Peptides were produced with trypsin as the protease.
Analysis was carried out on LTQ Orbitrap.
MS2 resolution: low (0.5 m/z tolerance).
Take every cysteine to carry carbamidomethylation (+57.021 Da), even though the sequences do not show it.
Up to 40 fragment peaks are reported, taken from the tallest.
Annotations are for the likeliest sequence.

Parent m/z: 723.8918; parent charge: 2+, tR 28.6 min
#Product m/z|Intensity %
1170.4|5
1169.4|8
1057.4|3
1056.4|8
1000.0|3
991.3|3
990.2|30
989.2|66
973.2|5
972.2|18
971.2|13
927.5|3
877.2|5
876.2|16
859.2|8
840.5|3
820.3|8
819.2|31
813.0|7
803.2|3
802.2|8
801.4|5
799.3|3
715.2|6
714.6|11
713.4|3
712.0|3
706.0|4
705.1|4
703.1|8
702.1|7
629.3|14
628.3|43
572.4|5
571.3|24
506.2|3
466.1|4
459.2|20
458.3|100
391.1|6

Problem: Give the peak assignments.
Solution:
| m/z | ion |
|---|---|
| 391.1 | b3 |
| 458.3 | y3 |
| 459.2 | y3+i |
| 506.2 | b4 |
| 571.3 | y4 |
| 572.4 | y4+i |
| 628.3 | y5 |
| 629.3 | y5+i |
| 702.1 | b6-H2O |
| 703.1 | b6-NH3 |
| 714.6 | parent-H2O²⁺ |
| 801.4 | b7-H2O |
| 802.2 | b7-NH3 |
| 803.2 | b7-NH3+i |
| 819.2 | b7 |
| 820.3 | b7+i |
| 840.5 | y7 |
| 859.2 | b8-NH3 |
| 876.2 | b8 |
| 877.2 | b8+i |
| 971.2 | b9-H2O |
| 972.2 | b9-NH3 |
| 973.2 | b9-NH3+i |
| 989.2 | b9 |
| 990.2 | b9+i |
| 1056.4 | y9 |
| 1057.4 | y9+i |

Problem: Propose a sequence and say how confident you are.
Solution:
1) NYIDTLVGLPWR | 99%